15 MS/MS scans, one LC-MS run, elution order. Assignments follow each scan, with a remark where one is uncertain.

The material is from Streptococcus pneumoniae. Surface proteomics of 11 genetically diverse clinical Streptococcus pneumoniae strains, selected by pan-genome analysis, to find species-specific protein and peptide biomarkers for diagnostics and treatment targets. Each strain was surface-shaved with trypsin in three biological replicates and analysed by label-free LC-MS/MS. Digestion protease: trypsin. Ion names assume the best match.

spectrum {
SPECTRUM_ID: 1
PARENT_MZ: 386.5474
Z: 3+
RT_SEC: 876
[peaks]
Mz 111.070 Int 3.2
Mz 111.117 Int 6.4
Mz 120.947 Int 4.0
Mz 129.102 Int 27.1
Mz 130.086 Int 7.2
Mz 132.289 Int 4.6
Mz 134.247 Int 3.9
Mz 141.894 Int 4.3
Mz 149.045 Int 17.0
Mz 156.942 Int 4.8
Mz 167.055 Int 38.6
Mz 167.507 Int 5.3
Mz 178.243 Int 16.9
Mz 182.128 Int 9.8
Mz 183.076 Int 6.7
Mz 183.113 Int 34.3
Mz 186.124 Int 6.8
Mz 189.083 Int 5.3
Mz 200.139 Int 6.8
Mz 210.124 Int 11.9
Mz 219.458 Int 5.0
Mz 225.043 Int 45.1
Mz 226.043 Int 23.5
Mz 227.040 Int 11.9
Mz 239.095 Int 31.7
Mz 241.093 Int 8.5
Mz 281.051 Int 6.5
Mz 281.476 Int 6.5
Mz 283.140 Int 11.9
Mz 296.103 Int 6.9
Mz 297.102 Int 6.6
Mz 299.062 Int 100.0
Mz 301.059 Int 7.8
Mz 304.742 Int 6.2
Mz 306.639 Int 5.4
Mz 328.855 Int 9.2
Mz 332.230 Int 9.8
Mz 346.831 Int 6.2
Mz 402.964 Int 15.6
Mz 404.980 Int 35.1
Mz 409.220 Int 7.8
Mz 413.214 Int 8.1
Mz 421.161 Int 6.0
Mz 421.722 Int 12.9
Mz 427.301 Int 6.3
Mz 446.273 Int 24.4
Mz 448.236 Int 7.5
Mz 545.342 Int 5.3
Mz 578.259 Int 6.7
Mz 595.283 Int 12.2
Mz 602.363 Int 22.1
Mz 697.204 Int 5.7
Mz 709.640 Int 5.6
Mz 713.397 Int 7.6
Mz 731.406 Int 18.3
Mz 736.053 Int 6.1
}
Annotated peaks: [(332.23, "y3"), (446.27, "y4"), (545.34, "y5"), (602.36, "y6"), (731.41, "y7"), (129.10, "y1-H2O"), (130.09, "y1-NH3"), (713.40, "y7-H2O"), (421.72, "y8-NH3++"), (210.12, "b2-H2O"), (409.22, "b4-H2O"), (595.28, "b6-H2O"), (200.14, "a2")]
Proposed peptide: QVAQEGVNGKK
Conf.: 99%
Modified residues: none | Elemental formula: C48H84N16O17 | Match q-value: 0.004

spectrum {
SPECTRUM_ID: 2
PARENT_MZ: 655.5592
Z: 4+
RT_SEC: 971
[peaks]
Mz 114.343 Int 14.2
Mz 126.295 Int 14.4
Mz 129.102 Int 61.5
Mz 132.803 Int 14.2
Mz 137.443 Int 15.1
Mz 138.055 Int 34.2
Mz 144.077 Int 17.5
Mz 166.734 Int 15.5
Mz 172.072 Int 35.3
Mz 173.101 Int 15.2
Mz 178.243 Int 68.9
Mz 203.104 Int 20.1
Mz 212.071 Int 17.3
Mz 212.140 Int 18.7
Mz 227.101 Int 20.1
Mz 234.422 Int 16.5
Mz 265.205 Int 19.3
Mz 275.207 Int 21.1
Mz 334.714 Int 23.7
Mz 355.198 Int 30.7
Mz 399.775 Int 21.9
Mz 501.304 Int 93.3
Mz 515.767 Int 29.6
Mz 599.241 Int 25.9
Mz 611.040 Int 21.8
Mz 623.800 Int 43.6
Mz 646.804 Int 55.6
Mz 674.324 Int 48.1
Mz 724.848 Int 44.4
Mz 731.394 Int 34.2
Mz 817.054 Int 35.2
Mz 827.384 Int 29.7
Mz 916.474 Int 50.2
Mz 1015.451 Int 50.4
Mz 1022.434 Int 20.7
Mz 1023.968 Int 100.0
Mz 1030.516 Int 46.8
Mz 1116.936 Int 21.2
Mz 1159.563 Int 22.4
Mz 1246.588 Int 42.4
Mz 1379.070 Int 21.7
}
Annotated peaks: [(275.21, "y2"), (501.30, "y4"), (731.39, "y6"), (916.47, "y8"), (1030.52, "y9"), (515.77, "y9++"), (1159.56, "y10"), (1246.59, "y11"), (623.80, "y11++"), (674.32, "y12++"), (724.85, "y13++"), (1023.97, "y19++"), (172.07, "b2"), (129.10, "y1-H2O"), (1015.45, "y19-NH3++"), (144.08, "a2"), (203.10, "TT internal"), (227.10, "PE internal"), (355.20, "KPE internal"), (599.24, "PENSGN internal")]
Proposed peptide: NGTATKPENSGNTTSENGQTEPEKK
Conf.: 90%
Modified residues: none | Elemental formula: C104H171N33O46 | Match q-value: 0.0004

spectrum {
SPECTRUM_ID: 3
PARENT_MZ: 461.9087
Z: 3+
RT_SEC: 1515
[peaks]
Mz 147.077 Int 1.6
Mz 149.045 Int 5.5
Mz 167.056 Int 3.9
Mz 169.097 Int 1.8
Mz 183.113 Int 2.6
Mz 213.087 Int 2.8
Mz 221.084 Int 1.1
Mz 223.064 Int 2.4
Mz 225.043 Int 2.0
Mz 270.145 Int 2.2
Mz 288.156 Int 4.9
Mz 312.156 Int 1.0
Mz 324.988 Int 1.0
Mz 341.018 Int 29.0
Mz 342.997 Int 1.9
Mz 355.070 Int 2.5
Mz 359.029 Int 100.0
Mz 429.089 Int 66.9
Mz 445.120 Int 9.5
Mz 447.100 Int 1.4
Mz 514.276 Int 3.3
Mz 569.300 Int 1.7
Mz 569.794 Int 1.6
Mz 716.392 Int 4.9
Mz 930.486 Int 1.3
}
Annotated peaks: [(716.39, "y6"), (930.49, "y8"), (514.28, "y9++"), (569.30, "y10-H2O++"), (569.79, "y10-NH3++")]
Proposed peptide: EVQPDVPKNTEK
Conf.: 90%
Modified residues: none | Elemental formula: C59H98N16O22 | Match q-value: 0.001

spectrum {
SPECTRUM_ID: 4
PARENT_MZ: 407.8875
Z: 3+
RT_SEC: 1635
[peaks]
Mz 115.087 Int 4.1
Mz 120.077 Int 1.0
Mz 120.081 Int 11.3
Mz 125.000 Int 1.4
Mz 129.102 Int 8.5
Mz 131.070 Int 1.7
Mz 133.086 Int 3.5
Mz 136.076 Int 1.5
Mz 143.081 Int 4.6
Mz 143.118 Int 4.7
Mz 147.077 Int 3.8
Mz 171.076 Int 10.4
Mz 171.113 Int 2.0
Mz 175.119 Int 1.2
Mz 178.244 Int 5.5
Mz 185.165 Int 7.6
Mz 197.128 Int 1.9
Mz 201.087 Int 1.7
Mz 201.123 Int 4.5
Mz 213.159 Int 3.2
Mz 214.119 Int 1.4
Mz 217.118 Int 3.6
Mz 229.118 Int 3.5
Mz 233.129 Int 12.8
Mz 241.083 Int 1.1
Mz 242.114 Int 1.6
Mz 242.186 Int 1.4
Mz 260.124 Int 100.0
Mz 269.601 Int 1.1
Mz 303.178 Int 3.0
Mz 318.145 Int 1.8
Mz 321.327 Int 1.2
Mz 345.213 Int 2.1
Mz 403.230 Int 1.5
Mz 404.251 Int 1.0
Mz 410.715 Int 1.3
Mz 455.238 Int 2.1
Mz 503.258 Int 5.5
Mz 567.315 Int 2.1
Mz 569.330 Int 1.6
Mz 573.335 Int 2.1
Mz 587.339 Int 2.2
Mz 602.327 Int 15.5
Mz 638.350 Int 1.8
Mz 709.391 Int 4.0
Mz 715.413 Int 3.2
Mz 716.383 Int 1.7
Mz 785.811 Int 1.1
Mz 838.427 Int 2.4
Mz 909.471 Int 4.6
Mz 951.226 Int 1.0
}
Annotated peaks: [(404.25, "y3"), (567.32, "y4"), (638.35, "y5"), (709.39, "y6"), (838.43, "y7"), (909.47, "y8"), (455.24, "y8++"), (143.08, "b2"), (214.12, "b3"), (129.10, "y1-H2O"), (410.72, "y7-H2O++"), (115.09, "a2"), (136.08, "immonium Y")]
Proposed peptide: AAAVAEAAYKEK
Conf.: 90%
Modified residues: none | Elemental formula: C54H88N14O18 | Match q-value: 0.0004

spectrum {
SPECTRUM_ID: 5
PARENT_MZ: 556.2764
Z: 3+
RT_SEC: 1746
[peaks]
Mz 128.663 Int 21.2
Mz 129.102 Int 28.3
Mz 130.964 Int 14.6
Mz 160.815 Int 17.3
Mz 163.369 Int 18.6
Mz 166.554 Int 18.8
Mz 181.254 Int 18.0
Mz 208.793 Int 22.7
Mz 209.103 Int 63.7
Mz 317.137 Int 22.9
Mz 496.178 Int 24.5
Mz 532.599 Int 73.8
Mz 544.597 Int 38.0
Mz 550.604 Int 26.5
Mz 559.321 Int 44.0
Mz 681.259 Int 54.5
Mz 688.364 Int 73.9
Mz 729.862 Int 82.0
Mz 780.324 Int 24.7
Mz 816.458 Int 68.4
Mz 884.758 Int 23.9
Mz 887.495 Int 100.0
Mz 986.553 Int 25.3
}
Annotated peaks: [(559.32, "y5"), (688.36, "y6"), (816.46, "y7"), (887.50, "y8"), (729.86, "y13++"), (532.60, "y14+++"), (209.10, "b2"), (681.26, "b6"), (780.32, "b7"), (550.60, "parent-NH3+++"), (496.18, "HDEN internal")]
Proposed peptide: AHDENNVAKEGDIVR
Conf.: 90%
Modified residues: none | Elemental formula: C68H111N23O26 | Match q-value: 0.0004

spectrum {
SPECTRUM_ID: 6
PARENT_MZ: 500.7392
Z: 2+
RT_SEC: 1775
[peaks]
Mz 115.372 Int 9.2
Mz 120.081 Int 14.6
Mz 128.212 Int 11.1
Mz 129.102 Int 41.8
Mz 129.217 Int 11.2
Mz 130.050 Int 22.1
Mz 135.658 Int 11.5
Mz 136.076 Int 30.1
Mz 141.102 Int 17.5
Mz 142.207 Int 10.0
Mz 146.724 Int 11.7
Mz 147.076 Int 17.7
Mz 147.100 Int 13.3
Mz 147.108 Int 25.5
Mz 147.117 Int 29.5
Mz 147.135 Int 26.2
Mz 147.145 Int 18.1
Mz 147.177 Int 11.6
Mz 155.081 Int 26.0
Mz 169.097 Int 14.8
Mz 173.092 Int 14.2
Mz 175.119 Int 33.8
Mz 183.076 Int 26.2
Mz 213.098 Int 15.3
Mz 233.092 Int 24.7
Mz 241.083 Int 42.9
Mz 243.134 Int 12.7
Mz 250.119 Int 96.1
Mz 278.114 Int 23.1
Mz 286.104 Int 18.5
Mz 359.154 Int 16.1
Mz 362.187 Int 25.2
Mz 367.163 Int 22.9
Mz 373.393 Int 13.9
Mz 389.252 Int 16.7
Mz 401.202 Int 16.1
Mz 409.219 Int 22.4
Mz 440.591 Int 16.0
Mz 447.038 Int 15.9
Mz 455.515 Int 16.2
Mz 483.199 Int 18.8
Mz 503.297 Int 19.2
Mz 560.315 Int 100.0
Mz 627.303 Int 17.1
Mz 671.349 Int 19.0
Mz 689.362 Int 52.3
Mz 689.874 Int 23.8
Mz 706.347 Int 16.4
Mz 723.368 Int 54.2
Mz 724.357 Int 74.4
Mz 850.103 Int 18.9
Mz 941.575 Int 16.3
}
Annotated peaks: [(175.12, "y1"), (389.25, "y3"), (503.30, "y4"), (560.32, "y5"), (689.36, "y6"), (183.08, "b2"), (671.35, "y6-H2O"), (155.08, "a2")]
Proposed peptide: (-17.03)-QAEEGNTIR
Conf.: 99%
Modified residues: cyclisation to pyroglutamate on the N-terminus | Elemental formula: C40H65N13O17 | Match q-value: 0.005

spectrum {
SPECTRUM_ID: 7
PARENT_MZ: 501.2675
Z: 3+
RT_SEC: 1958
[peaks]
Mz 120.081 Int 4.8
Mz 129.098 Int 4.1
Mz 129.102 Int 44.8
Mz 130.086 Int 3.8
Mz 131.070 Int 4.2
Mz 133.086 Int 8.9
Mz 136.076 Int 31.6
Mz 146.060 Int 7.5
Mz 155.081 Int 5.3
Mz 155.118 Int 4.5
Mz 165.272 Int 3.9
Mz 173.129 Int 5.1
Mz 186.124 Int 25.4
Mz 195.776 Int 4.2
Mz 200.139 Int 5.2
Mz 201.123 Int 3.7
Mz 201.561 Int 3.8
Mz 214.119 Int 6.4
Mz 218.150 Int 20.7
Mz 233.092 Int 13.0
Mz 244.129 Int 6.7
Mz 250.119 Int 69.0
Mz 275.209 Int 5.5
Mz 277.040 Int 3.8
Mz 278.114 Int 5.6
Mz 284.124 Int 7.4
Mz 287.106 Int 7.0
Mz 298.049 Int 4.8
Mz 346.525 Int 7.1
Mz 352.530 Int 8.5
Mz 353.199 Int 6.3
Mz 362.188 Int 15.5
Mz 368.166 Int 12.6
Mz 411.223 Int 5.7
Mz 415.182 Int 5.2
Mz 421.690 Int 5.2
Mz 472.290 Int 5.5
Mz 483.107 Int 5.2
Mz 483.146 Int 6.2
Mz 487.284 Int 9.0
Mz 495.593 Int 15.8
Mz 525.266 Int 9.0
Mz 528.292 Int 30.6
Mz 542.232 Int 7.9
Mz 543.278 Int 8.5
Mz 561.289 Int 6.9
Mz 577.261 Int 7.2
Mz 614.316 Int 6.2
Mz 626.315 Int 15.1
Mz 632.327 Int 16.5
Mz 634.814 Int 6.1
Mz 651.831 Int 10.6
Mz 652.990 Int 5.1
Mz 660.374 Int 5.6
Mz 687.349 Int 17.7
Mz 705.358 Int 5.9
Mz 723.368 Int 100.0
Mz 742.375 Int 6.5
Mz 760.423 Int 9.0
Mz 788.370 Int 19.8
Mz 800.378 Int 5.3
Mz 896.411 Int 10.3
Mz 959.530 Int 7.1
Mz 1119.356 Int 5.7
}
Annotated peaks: [(218.15, "y2"), (561.29, "y5"), (632.33, "y6"), (760.42, "y7"), (651.83, "y12++"), (687.35, "y13++"), (200.14, "b2"), (543.28, "b5"), (614.32, "b6"), (742.38, "b7"), (129.10, "y1-H2O"), (130.09, "y1-NH3"), (201.12, "y2-NH3"), (411.22, "b4-NH3"), (525.27, "b5-H2O"), (495.59, "parent-NH3+++"), (415.18, "AVED internal")]
Proposed peptide: KAVEDAQKALDDAK
Conf.: 99%
Modified residues: none | Elemental formula: C63H108N18O24 | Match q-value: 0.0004

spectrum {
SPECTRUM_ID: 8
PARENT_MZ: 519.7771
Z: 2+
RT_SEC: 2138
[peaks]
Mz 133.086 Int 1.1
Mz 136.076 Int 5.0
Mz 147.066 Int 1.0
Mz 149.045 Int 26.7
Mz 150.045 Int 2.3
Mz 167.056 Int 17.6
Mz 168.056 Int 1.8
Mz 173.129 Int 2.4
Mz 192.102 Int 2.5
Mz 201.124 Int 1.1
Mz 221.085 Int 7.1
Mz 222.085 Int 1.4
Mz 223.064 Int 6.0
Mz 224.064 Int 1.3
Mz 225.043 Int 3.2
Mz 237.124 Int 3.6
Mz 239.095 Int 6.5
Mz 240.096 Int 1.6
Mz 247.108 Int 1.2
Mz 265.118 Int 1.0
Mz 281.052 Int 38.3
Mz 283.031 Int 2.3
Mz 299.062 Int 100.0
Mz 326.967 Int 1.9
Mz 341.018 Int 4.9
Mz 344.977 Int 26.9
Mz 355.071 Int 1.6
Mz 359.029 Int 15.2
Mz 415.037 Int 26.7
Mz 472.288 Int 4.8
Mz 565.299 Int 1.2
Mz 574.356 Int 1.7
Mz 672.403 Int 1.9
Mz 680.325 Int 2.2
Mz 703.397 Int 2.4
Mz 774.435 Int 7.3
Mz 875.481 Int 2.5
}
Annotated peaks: [(574.36, "y6"), (703.40, "y7"), (774.44, "y8"), (875.48, "y9"), (265.12, "b2"), (247.11, "b2-H2O"), (237.12, "a2"), (136.08, "immonium Y")]
Proposed peptide: YTAESVAAVK
Conf.: 90%
Modified residues: none | Elemental formula: C46H75N11O16 | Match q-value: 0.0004

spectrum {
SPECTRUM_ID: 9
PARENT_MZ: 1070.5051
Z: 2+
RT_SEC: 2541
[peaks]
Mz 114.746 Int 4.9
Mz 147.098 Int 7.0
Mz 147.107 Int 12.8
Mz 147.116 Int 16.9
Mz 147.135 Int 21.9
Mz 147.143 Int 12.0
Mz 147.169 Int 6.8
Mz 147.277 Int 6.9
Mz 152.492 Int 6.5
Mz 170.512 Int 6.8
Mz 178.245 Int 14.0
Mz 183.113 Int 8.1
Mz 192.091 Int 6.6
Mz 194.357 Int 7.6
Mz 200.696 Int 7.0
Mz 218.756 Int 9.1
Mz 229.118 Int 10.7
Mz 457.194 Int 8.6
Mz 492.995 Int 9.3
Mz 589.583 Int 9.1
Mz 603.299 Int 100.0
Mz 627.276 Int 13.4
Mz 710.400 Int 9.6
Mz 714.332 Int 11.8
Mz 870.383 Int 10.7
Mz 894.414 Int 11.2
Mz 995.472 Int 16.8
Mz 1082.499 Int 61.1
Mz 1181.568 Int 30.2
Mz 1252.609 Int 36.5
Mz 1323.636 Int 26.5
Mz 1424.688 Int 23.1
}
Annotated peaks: [(603.30, "y5"), (894.41, "y7"), (995.47, "y8"), (1082.50, "y9"), (1181.57, "y10"), (1252.61, "y11"), (1323.64, "y12"), (1424.69, "y13"), (229.12, "b2"), (714.33, "y6-NH3"), (627.28, "b7-H2O"), (457.19, "PEET internal")]
Proposed peptide: EVASSNGATAAVSTYQPEETK
Conf.: 90%
Modified residues: none | Elemental formula: C89H142N24O37 | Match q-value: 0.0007

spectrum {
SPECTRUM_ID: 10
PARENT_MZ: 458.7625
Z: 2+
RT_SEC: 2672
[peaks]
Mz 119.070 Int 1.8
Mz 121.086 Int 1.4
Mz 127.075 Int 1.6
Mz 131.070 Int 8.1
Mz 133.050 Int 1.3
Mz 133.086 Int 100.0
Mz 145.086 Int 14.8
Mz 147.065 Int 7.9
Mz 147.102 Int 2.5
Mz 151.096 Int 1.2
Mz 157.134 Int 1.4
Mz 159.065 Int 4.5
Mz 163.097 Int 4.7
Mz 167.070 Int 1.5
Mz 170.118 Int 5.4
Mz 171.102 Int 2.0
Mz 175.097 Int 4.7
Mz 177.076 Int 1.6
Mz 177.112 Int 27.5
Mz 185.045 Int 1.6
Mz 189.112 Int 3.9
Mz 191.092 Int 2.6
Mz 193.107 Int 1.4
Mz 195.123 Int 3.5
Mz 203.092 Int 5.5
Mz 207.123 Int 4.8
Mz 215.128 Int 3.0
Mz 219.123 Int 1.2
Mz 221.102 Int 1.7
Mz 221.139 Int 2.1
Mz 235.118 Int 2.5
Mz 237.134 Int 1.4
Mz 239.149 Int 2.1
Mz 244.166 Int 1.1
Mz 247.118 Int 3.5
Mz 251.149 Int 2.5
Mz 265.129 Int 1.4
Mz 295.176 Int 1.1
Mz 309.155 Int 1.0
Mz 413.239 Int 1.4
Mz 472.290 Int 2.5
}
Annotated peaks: [(244.17, "y2"), (413.24, "b4"), (157.13, "a2")]
Proposed peptide: ALEVIM(+15.99)PK
Conf.: 90%
Modified residues: oxidation on M6 | Elemental formula: C41H73N9O12S | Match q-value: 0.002

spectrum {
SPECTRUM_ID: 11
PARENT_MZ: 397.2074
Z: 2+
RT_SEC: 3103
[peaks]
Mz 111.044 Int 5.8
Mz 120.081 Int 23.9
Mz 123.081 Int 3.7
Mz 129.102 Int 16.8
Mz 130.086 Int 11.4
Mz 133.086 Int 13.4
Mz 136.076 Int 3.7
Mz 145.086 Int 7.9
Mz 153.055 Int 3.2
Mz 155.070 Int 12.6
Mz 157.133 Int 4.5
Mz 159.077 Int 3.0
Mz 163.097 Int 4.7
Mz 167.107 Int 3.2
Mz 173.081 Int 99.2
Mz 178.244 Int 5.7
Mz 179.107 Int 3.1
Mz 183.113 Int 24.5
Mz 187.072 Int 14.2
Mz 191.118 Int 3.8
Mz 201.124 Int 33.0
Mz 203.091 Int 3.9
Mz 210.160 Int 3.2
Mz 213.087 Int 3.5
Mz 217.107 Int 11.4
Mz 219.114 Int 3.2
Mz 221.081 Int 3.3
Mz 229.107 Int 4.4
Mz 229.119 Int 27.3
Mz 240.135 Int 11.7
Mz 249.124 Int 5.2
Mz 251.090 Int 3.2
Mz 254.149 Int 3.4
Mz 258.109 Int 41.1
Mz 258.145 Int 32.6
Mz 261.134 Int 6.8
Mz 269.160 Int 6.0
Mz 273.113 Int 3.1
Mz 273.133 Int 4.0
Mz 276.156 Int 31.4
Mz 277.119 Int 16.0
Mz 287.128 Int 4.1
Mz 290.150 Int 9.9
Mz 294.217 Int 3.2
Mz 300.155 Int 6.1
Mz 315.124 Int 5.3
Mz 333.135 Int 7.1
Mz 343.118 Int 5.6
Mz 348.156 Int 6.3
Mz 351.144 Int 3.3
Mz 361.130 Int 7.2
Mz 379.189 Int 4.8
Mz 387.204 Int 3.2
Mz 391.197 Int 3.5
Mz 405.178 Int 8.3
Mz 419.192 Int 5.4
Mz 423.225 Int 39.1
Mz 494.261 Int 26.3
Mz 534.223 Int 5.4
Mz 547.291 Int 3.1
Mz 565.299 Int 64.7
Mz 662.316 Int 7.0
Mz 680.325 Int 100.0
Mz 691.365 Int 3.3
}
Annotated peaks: [(276.16, "y2"), (423.23, "y3"), (494.26, "y4"), (565.30, "y5"), (680.33, "y6"), (229.12, "b2"), (300.16, "b3"), (129.10, "y1-H2O"), (130.09, "y1-NH3"), (258.15, "y2-H2O"), (547.29, "y5-H2O"), (662.32, "y6-H2O"), (201.12, "a2"), (159.08, "DA-CO internal"), (187.07, "DA internal"), (191.12, "AF-CO internal"), (219.11, "AF internal"), (249.12, "FE-CO internal"), (258.11, "DAA internal"), (277.12, "FE internal"), (290.15, "AAF internal"), (348.16, "AFE internal"), (405.18, "DAAF internal"), (419.19, "AAFE internal"), (120.08, "immonium F")]
Proposed peptide: LDAAFEK
Conf.: 95%
Modified residues: none | Elemental formula: C36H56N8O12 | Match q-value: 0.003

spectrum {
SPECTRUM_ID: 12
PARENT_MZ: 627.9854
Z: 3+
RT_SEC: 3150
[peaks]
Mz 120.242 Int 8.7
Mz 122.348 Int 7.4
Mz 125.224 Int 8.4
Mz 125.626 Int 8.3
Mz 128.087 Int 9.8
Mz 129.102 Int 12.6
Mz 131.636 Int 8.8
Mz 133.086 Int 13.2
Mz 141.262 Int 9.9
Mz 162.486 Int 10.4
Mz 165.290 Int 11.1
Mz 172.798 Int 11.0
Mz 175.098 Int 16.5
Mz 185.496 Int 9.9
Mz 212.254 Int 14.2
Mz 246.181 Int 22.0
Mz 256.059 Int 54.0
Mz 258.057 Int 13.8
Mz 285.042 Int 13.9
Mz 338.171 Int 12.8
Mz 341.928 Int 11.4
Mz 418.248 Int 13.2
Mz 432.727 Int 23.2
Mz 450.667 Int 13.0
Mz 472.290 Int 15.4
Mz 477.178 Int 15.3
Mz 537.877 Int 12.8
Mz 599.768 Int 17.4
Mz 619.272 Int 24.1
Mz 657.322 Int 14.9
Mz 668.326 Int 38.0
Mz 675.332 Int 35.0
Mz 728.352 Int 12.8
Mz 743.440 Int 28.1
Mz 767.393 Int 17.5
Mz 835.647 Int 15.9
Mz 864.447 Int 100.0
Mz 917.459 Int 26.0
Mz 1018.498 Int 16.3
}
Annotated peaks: [(246.18, "y2"), (668.33, "y6"), (767.39, "y7"), (864.45, "y8"), (432.73, "y8++"), (675.33, "b7"), (338.17, "b7++"), (917.46, "b9"), (1018.50, "b10"), (129.10, "y1-H2O"), (657.32, "b7-H2O"), (619.27, "PVGSYD internal")]
Proposed peptide: KTGDTATIETPVGSYDVK
Conf.: 90%
Modified residues: none | Elemental formula: C81H132N20O31 | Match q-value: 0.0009

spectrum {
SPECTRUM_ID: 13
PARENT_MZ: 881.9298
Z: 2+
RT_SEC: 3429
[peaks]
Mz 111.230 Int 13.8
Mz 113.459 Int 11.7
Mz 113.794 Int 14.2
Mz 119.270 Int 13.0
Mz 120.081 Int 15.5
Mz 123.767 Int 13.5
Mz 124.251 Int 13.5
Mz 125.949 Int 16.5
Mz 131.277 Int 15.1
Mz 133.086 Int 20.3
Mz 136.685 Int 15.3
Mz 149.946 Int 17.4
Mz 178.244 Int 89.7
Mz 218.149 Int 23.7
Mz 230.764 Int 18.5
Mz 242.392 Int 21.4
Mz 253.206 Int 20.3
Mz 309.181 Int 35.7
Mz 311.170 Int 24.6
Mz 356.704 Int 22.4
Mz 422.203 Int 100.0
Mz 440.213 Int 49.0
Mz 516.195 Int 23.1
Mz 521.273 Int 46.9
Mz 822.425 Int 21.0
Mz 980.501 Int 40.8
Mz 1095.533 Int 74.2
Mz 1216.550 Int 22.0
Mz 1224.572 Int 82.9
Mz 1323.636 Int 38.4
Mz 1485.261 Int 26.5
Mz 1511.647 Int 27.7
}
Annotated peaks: [(218.15, "y2"), (822.43, "y7"), (980.50, "y9"), (1095.53, "y10"), (1224.57, "y11"), (1323.64, "y12"), (440.21, "b4"), (422.20, "b4-H2O"), (521.27, "b5-H2O"), (311.17, "a3"), (120.08, "immonium F")]
Proposed peptide: (-17.03)-QNLTVEDGTDFDKVAK
Conf.: 90%
Modified residues: cyclisation to pyroglutamate on the N-terminus | Elemental formula: C76H119N19O29 | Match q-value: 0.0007

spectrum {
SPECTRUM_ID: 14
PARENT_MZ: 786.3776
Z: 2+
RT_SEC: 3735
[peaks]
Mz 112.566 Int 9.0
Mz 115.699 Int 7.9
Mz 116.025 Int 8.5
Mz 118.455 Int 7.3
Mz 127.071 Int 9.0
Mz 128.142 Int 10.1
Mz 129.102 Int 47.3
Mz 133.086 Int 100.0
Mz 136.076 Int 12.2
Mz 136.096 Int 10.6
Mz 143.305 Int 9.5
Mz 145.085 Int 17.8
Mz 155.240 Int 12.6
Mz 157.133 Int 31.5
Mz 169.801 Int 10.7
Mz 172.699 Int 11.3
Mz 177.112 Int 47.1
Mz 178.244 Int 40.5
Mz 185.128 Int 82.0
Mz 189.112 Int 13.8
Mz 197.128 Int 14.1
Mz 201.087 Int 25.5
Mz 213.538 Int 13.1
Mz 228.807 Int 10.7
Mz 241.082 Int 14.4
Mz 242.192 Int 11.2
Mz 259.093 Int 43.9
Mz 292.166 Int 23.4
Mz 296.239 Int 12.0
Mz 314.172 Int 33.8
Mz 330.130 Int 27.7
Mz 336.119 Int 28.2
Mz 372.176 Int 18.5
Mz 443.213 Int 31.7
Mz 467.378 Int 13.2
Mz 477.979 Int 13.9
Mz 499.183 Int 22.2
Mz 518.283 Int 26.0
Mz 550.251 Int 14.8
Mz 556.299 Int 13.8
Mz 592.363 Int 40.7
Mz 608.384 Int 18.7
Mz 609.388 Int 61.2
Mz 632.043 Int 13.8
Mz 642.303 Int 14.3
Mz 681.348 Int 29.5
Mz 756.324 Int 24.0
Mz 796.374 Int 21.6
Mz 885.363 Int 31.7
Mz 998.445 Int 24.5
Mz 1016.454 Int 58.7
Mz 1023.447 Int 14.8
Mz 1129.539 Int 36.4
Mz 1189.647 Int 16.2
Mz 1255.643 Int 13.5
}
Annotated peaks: [(518.28, "y4"), (681.35, "y5"), (796.37, "y6"), (1016.45, "y8"), (1129.54, "y9"), (185.13, "b2"), (314.17, "b3"), (443.21, "b4"), (556.30, "b5"), (372.18, "y3-H2O"), (998.45, "y8-H2O"), (157.13, "a2"), (330.13, "AEE internal"), (336.12, "GYD internal"), (499.18, "GYDY internal"), (550.25, "YKEE internal"), (136.08, "immonium Y")]
Proposed peptide: LAEELGYDYKEEL
Conf.: 99%
Modified residues: none | Elemental formula: C71H106N14O26 | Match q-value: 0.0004

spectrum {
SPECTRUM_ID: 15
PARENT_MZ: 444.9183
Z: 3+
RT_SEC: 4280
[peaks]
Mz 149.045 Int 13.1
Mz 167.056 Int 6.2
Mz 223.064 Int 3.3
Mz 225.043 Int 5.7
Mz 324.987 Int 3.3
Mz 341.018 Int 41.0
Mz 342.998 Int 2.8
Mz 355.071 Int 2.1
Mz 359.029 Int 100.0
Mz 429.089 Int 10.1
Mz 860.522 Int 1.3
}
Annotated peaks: [(860.52, "y7")]
Proposed peptide: TEEIPFEVIKK
Conf.: 60%
Other candidates: another sequence or form 40%